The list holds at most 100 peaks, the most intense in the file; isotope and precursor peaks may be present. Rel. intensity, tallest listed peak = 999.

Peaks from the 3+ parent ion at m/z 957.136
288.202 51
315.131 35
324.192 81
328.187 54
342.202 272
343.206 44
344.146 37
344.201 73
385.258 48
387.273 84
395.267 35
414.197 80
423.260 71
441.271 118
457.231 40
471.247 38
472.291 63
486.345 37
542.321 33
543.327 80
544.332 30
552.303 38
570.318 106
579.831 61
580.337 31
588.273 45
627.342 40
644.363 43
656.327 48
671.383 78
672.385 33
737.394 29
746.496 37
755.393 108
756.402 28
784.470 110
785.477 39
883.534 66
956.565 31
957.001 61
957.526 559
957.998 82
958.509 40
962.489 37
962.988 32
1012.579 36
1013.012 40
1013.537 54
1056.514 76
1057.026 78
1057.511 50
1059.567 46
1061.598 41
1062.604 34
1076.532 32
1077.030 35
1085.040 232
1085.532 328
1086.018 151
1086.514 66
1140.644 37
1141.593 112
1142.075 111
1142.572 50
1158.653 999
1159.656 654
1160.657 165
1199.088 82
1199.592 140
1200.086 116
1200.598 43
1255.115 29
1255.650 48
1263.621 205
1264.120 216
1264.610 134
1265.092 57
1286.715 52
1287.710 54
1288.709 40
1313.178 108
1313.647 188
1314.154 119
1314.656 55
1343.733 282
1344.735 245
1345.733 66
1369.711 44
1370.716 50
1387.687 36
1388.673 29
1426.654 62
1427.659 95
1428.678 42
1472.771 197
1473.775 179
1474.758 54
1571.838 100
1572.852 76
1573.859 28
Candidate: MLVEDLGSTNGTFLNDQEVLQASPLR with a sodium ion in place of a proton (+21.982 Da) (unlocalised)
Confidence: fairly high, 90%
From protein: diguanylate cyclase (MXAN_1525, Q1DC46) | Protein's organism: Myxococcus xanthus | Precursor neutral mass: 2868.386 Da
Assigned peaks:
  288.20 y2
  385.26 y3
  472.29 y4
  543.33 y5
  671.38 y6
  784.47 y7
  883.53 y8
  1012.58 y9
  1140.64 y10
  962.49 y17^2+
  1013.01 y18^2+
  1056.51 y19^2+
  1085.04 y20^2+
  1141.59 y21^2+
  1199.09 y22^2+
  1263.62 y23^2+
  1369.71 y25^2+
  344.20 b3
  588.27 b5
  1076.53 y20-17^2+
  324.19 LVE-18 internal
  342.20 LVE internal
  344.15 VED internal
  457.23 LVED internal
  343.21 LVE internal isotope
  544.33 y5 isotope
  672.39 y6 isotope
  785.48 y7 isotope
  962.99 y17^2+ isotope
  1077.03 y20-17^2+ isotope
  1085.53 y20^2+ isotope
  1199.59 y22^2+ isotope
  1200.09 y22^2+ 2nd isotope
  1200.60 y22^2+ 3rd isotope
  1264.12 y23^2+ isotope
  1264.61 y23^2+ 2nd isotope

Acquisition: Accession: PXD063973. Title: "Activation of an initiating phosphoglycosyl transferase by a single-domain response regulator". Source species: Myxococcus xanthus DK 1622. Sample details: strain: DK1622 background; material: cells. Proteolysis was carried out with trypsin. Fragment spectra were generated by HCD and measured on Orbitrap Exploris 480.